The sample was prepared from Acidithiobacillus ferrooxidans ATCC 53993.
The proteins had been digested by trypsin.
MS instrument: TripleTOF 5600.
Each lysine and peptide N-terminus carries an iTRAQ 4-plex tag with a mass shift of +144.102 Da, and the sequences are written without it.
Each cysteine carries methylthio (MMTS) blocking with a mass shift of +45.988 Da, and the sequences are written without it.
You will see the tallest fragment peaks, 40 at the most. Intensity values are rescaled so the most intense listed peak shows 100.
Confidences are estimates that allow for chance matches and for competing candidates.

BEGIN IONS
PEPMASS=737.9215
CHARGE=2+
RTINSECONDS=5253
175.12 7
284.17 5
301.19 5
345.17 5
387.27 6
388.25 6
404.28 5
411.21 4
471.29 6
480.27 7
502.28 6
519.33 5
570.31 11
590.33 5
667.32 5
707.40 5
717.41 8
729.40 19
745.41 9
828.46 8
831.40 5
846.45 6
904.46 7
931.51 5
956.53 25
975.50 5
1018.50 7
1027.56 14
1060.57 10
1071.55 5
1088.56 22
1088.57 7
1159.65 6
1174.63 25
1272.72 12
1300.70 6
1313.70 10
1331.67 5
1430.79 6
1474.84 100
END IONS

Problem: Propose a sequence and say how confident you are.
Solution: RFAPETLEVLR, 0.99

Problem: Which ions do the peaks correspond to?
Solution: 175.12 -> y(1); 387.27 -> y(3); 480.27 -> b(7)++; 502.28 -> b(3)-NH3; 729.40 -> precursor-NH3++; 745.41 -> b(5); 828.46 -> b(6)-H2O; 846.45 -> b(6); 956.53 -> y(8); 1027.56 -> y(9); 1060.57 -> a(8); 1071.55 -> b(8)-NH3; 1088.57 -> b(8); 1174.63 -> y(10); 1272.72 -> a(10); 1300.70 -> b(10); 1474.84 -> precursor